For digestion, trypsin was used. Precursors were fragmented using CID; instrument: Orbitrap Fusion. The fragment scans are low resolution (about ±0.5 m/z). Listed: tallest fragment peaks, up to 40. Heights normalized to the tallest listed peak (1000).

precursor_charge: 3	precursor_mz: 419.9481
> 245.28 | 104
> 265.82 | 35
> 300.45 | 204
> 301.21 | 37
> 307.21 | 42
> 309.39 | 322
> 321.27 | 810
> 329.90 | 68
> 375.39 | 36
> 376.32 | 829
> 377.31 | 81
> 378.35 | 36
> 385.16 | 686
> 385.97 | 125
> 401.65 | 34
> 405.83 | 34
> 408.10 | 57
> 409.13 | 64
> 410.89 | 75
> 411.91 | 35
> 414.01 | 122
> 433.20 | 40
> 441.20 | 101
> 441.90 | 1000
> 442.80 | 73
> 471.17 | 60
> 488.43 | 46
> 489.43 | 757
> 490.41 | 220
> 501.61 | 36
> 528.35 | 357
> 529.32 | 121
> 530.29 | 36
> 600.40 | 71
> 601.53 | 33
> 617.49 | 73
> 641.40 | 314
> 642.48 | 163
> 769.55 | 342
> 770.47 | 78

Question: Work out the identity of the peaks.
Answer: [(376.32, "y1 +K[+229.1629]"), (489.43, "y2 +I"), (245.28, "y2++"), (617.49, "y3 +Q"), (309.39, "y3++"), (528.35, "b3 +[+229.1629]-AIN"), (641.40, "b4 +L"), (321.27, "b4++"), (769.55, "b5 +Q"), (385.16, "b5++"), (441.90, "b6++ +I"), (600.40, "y3-NH3"), (377.31, "y1 iso1"), (490.41, "y2 iso1"), (529.32, "b3 iso1"), (601.53, "y3-NH3 iso1"), (642.48, "b4 iso1"), (770.47, "b5 iso1")]

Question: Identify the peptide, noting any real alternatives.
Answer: [+229.1629]-AINLQIK[+229.1629]
Match probability: 0.95

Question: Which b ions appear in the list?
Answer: b3, b4, b5 and b6.

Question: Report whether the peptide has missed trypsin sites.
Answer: It has none.

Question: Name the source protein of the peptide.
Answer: Plexin-A2 (PLXNA2, O75051), residues 362 to 368.